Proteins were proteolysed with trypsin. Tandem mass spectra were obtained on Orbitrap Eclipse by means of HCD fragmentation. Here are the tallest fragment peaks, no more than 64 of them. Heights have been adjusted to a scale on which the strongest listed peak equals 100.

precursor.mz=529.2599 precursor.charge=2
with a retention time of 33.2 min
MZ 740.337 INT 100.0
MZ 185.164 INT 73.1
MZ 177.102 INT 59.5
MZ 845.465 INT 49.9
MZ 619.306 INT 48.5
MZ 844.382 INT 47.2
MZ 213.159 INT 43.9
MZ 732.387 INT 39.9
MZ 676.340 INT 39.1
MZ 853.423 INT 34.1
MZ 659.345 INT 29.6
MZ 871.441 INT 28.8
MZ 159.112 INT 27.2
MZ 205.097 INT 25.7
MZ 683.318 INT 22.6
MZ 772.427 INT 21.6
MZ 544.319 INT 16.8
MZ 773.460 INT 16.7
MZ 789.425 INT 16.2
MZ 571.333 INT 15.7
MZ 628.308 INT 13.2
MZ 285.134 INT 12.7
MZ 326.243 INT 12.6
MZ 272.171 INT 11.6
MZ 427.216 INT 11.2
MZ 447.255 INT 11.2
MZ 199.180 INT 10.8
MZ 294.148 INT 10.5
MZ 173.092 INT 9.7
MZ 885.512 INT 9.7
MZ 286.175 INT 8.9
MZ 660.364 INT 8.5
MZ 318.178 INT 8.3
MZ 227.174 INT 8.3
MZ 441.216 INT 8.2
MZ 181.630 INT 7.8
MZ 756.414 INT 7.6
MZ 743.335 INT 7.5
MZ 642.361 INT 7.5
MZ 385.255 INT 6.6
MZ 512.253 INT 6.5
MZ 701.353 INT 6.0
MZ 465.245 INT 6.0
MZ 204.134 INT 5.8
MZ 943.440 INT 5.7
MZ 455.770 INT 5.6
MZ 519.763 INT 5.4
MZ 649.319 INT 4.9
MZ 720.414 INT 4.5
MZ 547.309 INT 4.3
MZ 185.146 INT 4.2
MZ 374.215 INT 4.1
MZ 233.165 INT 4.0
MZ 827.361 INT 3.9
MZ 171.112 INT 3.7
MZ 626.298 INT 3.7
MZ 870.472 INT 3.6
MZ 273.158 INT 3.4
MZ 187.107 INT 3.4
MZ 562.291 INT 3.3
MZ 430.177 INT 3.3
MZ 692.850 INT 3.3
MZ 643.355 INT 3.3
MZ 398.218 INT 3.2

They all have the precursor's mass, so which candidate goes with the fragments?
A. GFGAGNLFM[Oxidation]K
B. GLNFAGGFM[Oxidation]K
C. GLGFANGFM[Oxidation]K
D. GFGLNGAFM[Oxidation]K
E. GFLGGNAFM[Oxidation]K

(E)

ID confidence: very high
Peaks accounted for: 177.102: a2; 205.097: b2; 294.148: y2; 318.178: b3; 427.216: y8(2+); 441.216: y3; 512.253: y4; 626.298: y5; 676.340: y7-64; 683.318: y6; 740.337: y7; 789.425: y8-64; 853.423: y8